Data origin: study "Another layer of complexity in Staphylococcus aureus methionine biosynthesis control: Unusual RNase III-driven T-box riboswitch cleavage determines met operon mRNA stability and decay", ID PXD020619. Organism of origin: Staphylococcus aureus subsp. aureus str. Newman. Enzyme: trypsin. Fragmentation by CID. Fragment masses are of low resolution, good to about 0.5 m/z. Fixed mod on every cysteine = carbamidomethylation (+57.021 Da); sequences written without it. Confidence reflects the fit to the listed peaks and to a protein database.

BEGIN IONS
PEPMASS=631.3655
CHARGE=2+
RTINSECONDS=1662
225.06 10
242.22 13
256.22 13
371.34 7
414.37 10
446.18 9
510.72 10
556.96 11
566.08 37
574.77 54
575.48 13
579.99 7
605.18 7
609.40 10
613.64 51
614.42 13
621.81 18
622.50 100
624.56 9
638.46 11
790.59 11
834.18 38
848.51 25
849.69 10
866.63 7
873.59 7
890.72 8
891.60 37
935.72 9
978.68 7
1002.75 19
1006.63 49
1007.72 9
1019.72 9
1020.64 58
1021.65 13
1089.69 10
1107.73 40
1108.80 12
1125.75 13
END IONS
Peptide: IQETR[Label:13C(6)15N(4)]PLSATK[Label:13C(6)15N(2)]
Conf.: 99%
PTMs: a heavy SILAC label on R5 and a heavy SILAC label on K11 | Bond coverage: 9 of 10 | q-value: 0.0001 | Organism: Staphylococcus aureus | Observed mass: 1260.716 Da
Fragment ions:
y2 256.22
y4 414.37
y6 624.56
y7 790.59
y8 891.60
y9 1020.64
y10(2+) 574.77
b2 242.22
b3 371.34
b5 638.46
b7 848.51
b8 935.72
b9 1006.63
b10 1107.73
y8-H2O 873.59
y10-H2O(2+) 566.08
b2-NH3 225.06
b10-H2O 1089.69
a9 978.68
prec-H2O(2+) 622.50
b7 iso1 849.69
b9 iso1 1007.72
y9 iso1 1021.65
b10 iso1 1108.80